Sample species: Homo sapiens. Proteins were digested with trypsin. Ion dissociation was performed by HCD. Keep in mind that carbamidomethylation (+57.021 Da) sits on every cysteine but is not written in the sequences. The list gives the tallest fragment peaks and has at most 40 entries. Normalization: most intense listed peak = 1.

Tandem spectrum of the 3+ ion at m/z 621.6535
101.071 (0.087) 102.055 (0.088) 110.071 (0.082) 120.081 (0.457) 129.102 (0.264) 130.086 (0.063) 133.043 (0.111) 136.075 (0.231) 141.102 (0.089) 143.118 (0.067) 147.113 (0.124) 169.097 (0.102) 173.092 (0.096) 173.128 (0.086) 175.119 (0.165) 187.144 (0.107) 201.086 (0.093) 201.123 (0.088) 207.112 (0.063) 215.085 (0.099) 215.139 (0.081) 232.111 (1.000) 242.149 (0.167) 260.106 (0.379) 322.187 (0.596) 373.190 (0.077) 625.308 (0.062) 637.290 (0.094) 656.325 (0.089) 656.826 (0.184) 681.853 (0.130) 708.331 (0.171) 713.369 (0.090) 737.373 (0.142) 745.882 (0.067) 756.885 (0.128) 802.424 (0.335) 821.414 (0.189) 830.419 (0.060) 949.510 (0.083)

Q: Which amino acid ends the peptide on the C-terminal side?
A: Arginine (R).

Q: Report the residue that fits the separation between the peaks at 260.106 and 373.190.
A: The gap equals 113.084 and corresponds to leucine or isoleucine (L/I), which has a residue mass of 113.084.

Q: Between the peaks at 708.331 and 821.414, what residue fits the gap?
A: Difference 113.083, in line with leucine or isoleucine (L/I) (residue mass 113.084).

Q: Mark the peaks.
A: imm(Q) at 101.071; imm(E) at 102.055; imm(F) at 120.081; a1 at 133.043; int. AE-CO at 173.092; y1 at 175.119; int. AE at 201.086; a2 at 232.111; int. LQ at 242.149; b2 at 260.106; y2 at 322.187; b3 at 373.190; y11++ at 625.308; y5 at 637.290; y12++ at 681.853; y6 at 708.331; y13-NH3++ at 737.373; y13++ at 745.882; y14++ at 802.424; y7 at 821.414; y8 at 949.510

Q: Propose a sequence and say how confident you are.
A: CVLQIDNAKLAAEDFR
Match probability: 0.99
Other candidates: none in contention